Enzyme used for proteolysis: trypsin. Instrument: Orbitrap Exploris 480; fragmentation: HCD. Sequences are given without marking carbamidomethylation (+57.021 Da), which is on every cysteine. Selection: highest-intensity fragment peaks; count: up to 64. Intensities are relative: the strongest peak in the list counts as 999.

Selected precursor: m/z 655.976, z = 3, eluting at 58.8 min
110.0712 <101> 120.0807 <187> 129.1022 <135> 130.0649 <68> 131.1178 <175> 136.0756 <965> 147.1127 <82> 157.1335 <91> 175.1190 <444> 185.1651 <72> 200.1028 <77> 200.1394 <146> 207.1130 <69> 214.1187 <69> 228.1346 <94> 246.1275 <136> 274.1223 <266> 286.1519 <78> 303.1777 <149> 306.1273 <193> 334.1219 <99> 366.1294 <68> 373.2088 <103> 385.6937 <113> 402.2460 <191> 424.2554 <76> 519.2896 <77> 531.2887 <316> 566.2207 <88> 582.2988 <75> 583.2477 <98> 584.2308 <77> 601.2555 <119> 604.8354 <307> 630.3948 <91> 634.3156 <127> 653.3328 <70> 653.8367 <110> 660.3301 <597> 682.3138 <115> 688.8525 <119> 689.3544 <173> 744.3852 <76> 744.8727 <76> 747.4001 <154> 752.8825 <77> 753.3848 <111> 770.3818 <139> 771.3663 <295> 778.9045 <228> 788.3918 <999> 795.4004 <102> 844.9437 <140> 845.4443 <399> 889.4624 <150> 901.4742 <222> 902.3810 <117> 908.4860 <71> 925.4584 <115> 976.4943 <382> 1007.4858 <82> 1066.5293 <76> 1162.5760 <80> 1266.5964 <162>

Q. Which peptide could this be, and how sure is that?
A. VNDGNTVSDYLQEEVQR (very high)

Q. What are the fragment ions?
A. 136.0756 = imm. Y, 175.1190 = y1, 200.1394 = int VQ-CO, 214.1187 = b2, 228.1346 = int VQ, 286.1519 = y2-NH3, 303.1777 = y2, 366.1294 = int SDY, 385.6937 = y6-H2O++, 402.2460 = y3, 531.2887 = y4, 583.2477 = b6-H2O, 584.2308 = b6-NH3, 601.2555 = b6, 660.3301 = y5, 682.3138 = b7-H2O, 770.3818 = y6-H2O, 771.3663 = y6-NH3, 788.3918 = y6, 901.4742 = y7, 902.3810 = b9, 1266.5964 = y10

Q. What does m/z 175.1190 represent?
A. At m/z 175.1190 the ion is y1, which denotes the last residue (R), charge 1+.

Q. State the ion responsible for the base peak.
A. At m/z 788.3918 the ion is y6, which denotes the last 6 residues (QEEVQR), charge 1+.

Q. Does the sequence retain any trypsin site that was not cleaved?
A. Missed sites: 0.

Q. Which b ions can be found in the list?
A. b2, b6 and b9.